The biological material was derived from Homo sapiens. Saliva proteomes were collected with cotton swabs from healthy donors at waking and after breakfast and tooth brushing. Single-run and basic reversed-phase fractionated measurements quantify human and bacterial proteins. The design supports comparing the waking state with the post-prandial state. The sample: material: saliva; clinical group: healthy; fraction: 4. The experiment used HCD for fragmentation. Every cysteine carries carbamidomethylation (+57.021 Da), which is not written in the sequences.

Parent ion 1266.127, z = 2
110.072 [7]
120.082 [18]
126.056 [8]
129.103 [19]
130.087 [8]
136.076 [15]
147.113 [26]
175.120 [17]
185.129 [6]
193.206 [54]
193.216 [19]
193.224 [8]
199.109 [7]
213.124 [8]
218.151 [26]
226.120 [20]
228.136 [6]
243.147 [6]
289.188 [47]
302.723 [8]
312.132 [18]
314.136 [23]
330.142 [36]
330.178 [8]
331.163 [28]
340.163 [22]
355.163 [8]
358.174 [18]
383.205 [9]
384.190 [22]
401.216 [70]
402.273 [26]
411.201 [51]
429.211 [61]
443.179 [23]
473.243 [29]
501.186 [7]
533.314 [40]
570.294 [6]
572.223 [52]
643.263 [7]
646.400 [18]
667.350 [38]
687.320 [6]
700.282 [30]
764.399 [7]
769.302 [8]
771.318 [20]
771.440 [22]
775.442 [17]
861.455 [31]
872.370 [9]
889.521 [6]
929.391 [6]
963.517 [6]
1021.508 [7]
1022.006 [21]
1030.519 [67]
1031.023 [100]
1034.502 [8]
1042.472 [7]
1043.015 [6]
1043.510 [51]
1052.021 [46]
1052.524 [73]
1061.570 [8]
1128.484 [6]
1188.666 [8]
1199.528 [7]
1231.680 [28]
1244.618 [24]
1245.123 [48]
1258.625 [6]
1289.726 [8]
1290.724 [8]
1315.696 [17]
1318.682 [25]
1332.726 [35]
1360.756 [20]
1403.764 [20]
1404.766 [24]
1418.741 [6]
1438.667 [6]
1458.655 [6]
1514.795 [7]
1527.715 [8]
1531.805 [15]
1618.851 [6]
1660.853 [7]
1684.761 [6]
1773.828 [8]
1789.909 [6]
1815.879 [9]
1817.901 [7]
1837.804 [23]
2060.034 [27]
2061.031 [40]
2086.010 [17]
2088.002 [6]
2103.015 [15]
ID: ASGGGVPTDEEQATGLER[+0.9840]EIMLAAK
Posterior probability: 0.99
PTMs: citrullination on R18
Elemental formula: C105H175N29O41S
Calculated monoisotopic mass: 2530.2221 Da
Backbone bonds with an ion: 15 of 24
Measured neutral mass: 2530.239 Da
Peak annotations:
129.103	y1-H2O
130.087	y1-NH3
147.113	y1
218.151	y2
289.188	y3
312.132	b5-H2O
314.136	internal PTD
330.142	b5
358.174	internal QATG
401.216	a6
402.273	y4
411.201	b6-H2O
429.211	b6
443.179	internal PTDE
533.314	y5
572.223	internal PTDEE
646.400	y6
700.282	internal PTDEEQ
775.442	y7
1043.015	y19-H2O++
1043.510	y19-NH3++
1052.021	y19++
1052.524	y19++ M+1
1061.570	y9
1128.484	b12
1199.528	b13
1231.680	y11
1315.696	y12-NH3
1332.726	y12
1403.764	y13
1404.766	y13 M+1
1514.795	y14-NH3
1660.853	y15
1789.909	y16
2086.010	y19-NH3